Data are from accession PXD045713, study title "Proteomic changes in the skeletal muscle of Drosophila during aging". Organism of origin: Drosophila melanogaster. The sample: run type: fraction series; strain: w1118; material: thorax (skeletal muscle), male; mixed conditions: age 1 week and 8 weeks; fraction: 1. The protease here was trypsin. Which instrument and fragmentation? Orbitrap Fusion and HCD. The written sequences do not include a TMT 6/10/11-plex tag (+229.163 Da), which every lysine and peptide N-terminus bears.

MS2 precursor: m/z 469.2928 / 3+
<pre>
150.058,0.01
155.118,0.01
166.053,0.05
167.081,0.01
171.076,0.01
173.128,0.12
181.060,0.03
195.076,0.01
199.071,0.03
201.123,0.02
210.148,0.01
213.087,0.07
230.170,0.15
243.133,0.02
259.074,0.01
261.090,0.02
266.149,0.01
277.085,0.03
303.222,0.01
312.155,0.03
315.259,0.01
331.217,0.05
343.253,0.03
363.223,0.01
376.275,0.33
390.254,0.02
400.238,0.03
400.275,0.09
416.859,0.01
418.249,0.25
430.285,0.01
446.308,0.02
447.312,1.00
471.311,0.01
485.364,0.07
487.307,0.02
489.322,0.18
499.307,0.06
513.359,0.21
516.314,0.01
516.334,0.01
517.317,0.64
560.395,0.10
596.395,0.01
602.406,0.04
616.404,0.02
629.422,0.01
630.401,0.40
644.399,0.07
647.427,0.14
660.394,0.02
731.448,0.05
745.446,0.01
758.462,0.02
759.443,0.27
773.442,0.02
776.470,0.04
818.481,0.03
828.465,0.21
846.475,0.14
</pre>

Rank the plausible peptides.
TSVLESIAK (99%)

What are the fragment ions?
173.13	int. SI-CO
201.12	int. SI
230.17	intact tag
243.13	int. LE
303.22	a1
331.22	b1
376.28	y1
390.25	a2
400.24	b2-H2O
418.25	b2
430.29	y2-NH3
447.31	y2
489.32	a3
499.31	b3-H2O
517.32	b3
560.40	y3
602.41	a4
629.42	y4-H2O
630.40	b4
647.43	y4
731.45	a5
758.46	y5-H2O
759.44	b5
776.47	y5
818.48	a6
828.47	b6-H2O
846.48	b6